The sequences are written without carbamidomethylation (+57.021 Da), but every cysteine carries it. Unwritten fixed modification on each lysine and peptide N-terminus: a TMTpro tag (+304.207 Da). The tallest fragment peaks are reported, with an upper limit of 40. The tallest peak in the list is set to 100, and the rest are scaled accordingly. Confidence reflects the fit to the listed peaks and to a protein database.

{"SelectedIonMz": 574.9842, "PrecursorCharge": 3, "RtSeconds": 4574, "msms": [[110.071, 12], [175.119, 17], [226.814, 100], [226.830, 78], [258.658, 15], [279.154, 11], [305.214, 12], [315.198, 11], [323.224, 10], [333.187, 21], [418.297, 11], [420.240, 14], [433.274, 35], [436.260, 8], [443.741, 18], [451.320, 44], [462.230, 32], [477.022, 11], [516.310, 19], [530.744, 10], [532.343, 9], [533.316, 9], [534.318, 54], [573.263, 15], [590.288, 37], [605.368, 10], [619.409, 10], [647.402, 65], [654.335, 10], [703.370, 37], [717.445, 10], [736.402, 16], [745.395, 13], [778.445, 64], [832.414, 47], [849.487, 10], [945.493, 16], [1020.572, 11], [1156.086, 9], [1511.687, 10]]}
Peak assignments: y1 +R (175.12), y3 +AS (333.19), y4 +E (462.23), y5 +Q (590.29), y6 +L (703.37), y7 +E (832.41), y8 +L (945.49), b1 +Q (433.27), b2 +T (534.32), b3 +L (647.40), b4 +M (778.45), b6 +LE (1020.57), y5-NH3 (573.26), b2-H2O (516.31), a3 (619.41), whole tag (305.21)
ID: QTLMLELQEASR
Estimated probability: 99%
Matched intensity: 52%
Bond coverage: 10 of 11
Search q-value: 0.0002
Measured neutral mass: 1721.931 Da

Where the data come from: Enzyme used for proteolysis: trypsin. The peptides were measured on Orbitrap Fusion Lumos.